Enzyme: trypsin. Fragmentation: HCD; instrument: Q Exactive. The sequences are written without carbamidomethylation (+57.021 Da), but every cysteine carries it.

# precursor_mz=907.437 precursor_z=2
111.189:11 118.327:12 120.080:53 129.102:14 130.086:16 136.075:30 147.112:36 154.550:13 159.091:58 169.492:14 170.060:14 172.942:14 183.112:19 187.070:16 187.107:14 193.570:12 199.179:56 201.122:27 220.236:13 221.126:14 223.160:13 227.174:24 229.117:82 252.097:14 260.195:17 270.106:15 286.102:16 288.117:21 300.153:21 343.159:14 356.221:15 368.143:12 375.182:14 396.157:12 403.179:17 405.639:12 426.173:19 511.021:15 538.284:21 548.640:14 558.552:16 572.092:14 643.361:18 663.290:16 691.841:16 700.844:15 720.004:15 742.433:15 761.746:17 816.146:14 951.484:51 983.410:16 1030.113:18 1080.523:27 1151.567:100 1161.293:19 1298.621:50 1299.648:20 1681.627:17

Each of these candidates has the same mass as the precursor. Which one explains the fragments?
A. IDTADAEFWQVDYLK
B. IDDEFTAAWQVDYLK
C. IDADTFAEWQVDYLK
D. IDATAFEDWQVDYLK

IDADTFAEWQVDYLK, choice C. Ion matches (b and y): 6 for A, 5 for B, 10 for C and 6 for D.

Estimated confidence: 0.99
Assignments:
147.112	y1
260.195	y2
538.284	y4
951.484	y7
1080.523	y8
1151.567	y9
1298.621	y10
229.117	b2
300.153	b3
663.290	b6
129.102	y1-H2O
130.086	y1-NH3
201.122	a2
187.070	internal DA
270.106	internal ADT-H2O
288.117	internal ADT
343.159	internal QVD
120.080	immonium F
136.075	immonium Y
159.091	immonium W